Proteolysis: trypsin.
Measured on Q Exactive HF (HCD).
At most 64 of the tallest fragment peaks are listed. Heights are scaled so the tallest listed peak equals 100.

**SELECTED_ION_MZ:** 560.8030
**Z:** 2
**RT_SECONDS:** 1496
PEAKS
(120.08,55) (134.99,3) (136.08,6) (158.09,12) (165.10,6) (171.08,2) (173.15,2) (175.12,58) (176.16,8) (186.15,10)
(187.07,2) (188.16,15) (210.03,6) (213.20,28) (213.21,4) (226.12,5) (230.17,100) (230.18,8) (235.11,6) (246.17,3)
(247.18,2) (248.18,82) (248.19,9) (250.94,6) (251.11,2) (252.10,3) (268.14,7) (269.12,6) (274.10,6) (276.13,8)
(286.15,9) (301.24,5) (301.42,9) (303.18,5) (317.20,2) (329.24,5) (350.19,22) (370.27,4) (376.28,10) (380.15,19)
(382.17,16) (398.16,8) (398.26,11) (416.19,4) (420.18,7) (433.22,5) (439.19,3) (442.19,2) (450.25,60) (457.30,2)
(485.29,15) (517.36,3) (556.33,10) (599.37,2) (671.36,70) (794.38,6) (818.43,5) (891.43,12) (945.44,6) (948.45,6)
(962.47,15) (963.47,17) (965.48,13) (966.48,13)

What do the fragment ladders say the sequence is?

Given a precursor m/z of 560.8030 and a charge of 2+, the neutral mass equals 1119.591 Da.

Take water plus a proton (19.018) as the start and read the y series from the C-terminus:
y1 175.12: +156.10 = R
y2 303.18: +128.06 = Q
y3 450.25: +147.07 = F
y 794.38: +344.13 = unidentified residues
Last y -> MH+ (whole peptide): 326.22 = P with the terminal +229.16

b ladder (N-terminus first), start = proton (1.007):
b2 398.26: +397.25 = a gap (could be A + P, after taking off the terminal +229.16, in either order)
b3 485.29: +87.03 = S
b4 556.33: +71.04 = A
b5 671.36: +115.03 = D
b6 818.43: +147.07 = F
MH+ - H2O - last b ion: 284.16 = a gap (could be Q + R, in either order)

Given the precursor mass, the b ion at 398.26 and the y ion at 794.38 break bonds that are 71.03 apart: A

We match the spectrum to (+229.16)-PASADFQR, calculated mass 1119.588 Da.

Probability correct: 99%
What each peak is: F immonium at 120.08; y1-NH3 at 158.09; y1 at 175.12; cleaved tag at 230.17; internal-SAD at 274.10; y2-NH3 at 286.15; y2 at 303.18; a2 at 370.27; b2 at 398.26; y3-NH3 at 433.22; y3 at 450.25; a3 at 457.30; b3 at 485.29; b4 at 556.33; b5 at 671.36; y7 at 794.38; b6 at 818.43